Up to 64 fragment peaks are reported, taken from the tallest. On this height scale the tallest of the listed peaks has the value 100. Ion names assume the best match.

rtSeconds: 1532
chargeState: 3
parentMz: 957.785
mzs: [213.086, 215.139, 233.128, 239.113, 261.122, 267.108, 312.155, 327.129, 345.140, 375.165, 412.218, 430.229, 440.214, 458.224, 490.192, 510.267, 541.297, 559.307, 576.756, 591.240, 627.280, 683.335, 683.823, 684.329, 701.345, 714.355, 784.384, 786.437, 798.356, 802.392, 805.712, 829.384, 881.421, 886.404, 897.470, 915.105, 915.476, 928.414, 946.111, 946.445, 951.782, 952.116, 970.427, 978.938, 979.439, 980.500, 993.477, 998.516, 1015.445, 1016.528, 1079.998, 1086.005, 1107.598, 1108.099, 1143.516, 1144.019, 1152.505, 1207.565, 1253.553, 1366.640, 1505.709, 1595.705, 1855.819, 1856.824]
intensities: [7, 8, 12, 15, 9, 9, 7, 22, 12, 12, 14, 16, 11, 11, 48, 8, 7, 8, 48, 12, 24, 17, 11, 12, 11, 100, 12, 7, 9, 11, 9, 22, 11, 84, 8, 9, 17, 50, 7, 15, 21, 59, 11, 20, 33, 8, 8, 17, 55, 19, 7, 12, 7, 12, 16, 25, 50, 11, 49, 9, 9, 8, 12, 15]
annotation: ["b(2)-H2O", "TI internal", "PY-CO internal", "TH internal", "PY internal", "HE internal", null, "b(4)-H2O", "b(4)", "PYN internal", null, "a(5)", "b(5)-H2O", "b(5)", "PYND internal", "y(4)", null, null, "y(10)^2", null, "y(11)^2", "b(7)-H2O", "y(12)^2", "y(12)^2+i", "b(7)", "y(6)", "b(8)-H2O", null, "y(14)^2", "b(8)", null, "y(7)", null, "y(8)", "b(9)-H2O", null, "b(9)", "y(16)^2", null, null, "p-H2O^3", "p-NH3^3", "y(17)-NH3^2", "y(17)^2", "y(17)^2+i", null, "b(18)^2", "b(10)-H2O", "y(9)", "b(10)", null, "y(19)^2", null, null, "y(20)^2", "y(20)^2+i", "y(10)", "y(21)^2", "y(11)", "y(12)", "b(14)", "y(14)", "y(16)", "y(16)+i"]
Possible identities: {"ETGGLKDTITPYNDITHEGN[Deamidated]GFTFSR": 0.99}
Modified residues: deamidation on N20
Elemental formula: C125H187N33O45
Calculated monoisotopic mass: 2870.3359 Da
Measured neutral mass: 2870.333 Da
Order not fixed by the main ion series: E1-G4, P11-Y12, N13-D14, G21-F22, T23-R26

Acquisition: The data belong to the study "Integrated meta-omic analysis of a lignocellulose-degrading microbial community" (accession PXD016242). Sample conditions: organism: SEM1b microbial consortium (Ruminiclostridium thermocellum, Coprothermobacter proteolyticus, Methanothermobacter thermautotrophicus and others); material: cells from culture; medium: spruce cellulose medium; time: 18 h. Cleavage enzyme: trypsin. Fragment spectra were generated by HCD and measured on Q Exactive.